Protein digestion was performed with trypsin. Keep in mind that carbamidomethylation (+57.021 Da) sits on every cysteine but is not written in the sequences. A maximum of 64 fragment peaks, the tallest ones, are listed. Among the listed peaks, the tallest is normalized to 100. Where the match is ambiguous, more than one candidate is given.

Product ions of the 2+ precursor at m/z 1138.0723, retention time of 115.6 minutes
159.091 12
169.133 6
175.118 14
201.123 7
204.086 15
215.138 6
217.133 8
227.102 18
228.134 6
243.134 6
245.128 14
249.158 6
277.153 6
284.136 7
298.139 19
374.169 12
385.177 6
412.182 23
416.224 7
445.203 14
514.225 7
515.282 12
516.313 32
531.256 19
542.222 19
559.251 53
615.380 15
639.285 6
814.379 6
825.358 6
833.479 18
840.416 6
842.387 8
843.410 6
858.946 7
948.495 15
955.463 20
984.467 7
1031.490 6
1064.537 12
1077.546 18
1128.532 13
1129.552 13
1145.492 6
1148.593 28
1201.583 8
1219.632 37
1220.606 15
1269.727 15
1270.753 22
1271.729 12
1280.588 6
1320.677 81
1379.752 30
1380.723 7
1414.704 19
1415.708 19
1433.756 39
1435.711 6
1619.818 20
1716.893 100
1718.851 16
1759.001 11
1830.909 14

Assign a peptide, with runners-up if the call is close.
FPEANPWLTAAEDFAVGNVVK
Match confidence: 0.99

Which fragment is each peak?
y16 1716.89 | y13 1320.68 | b5 559.25 | y14 1433.76 | y12 1219.63 | y5 516.31 | y11 1148.59 | int. PEAN 412.18 | y15 1619.82 | b8 955.46 | a5 531.26 | b5-NH3 542.22 | int. PEA 298.14 | y10 1077.55 | y8 833.48 | int. PE 227.10 | y6 615.38 | b4 445.20 | y17 1830.91 | b2 245.13 | parent-NH3^2+ 1129.55 | b3 374.17 | W immonium 159.09 | y20^2+ 1064.54 | a2 217.13 | b7 842.39 | y16^2+ 858.95 | int. PW 284.14 | b6-NH3 639.29 | b7-NH3 825.36 | int. AVG 228.13 | int. LT 215.14

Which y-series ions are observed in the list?
y5, y6, y8, y10, y11, y12, y13, y14, y15, y16, y17 and y20.

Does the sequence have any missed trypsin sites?
No missed cleavages.

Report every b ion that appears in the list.
b2, b3, b4, b5, b7 and b8.